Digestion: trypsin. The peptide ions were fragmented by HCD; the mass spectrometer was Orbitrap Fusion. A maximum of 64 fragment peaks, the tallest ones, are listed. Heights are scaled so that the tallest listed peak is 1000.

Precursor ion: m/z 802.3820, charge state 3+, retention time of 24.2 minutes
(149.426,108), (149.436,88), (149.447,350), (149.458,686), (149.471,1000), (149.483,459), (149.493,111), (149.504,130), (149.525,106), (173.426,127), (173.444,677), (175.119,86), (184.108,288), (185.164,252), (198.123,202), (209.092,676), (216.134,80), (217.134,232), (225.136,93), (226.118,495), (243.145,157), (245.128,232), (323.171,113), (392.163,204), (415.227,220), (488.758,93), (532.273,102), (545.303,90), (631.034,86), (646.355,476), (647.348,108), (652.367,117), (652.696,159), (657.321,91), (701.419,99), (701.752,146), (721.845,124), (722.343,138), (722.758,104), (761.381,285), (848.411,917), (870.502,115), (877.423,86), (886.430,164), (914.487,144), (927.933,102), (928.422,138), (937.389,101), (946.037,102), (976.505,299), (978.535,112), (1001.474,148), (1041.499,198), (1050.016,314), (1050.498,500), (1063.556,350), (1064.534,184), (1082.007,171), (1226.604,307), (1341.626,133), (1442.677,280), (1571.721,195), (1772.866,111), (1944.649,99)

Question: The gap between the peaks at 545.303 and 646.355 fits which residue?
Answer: For a gap of 101.052, the match is threonine (T), with residue mass 101.048.

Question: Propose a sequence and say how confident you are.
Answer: {"NKPFM[+15.9949]SLETDYSKSDTEQLR": "99%"}

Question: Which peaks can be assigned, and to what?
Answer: 175.119: y(1) | 225.136: b(2)-H2O | 226.118: b(2)-NH3 | 243.145: b(2) | 323.171: b(3)-NH3 | 392.163: int PFM[+15.9949] | 488.758: y(8)^2+ | 532.273: y(9)^2+ | 545.303: y(4) | 646.355: y(5) | 721.845: y(12)^2+ | 722.343: y(12)^2+ isotope | 761.381: y(6) | 848.411: y(7) | 877.423: y(15)-H2O^2+ | 886.430: y(15)^2+ | 976.505: y(8) | 1063.556: y(9) | 1082.007: y(18)^2+ | 1226.604: y(10) | 1341.626: y(11) | 1442.677: y(12) | 1571.721: y(13)

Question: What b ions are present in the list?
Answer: b2.

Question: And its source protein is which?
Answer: 2-hydroxyacyl-CoA dehydratase (CD630_17490, Q186V7), residues 354 to 373.

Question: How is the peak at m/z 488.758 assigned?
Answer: It is y(8)^2+ at m/z 488.758: the last 8 residues (KSDTEQLR), charge 2+.

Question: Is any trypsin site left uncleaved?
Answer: Cleavage was missed after K13, for a total of 1.